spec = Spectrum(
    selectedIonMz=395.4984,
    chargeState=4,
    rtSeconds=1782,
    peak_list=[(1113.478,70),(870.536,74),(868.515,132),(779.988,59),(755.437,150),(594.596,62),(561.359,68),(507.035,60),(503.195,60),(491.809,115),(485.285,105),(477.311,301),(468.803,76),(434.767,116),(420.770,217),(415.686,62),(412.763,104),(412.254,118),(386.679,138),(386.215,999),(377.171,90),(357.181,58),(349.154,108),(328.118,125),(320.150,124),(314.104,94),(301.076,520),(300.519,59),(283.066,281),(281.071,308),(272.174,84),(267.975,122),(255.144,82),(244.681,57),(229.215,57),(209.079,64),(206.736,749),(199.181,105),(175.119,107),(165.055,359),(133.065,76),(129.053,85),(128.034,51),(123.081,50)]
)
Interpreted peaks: y1 = 175.119, a2 = 199.181, y2-NH3 = 255.144, y2 = 272.174, y4 = 386.215, y8++ = 412.763, b7++ = 434.767, y5 = 485.285, b6 = 755.437, b7 = 868.515
Best hit: ILRKEDIIIVGGPR (prob. 90%)
Modified residues: none
Molecular formula: C71H127N21O19
Matched intensity: 29%
Bond coverage: 6 of 13
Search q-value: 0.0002
Protein's organism: Pyrococcus furiosus
Measured neutral mass: 1577.964 Da

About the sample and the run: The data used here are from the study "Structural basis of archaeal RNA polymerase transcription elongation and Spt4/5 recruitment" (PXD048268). Species of origin: Pyrococcus furiosus. Sample details: strain: HisOnly; material: His-tag affinity eluate from cell lysate; genotype: plasmid expressing 6xHis-tag only; treatment: pulldown bait: His-tag only (control); time: 12 hours growth; medium: half-strength SME with yeast extract, peptone, pyruvate; setting: 95 °C, anaerobic. Digestion of the proteins employed trypsin. MS/MS acquired on Q Exactive HF.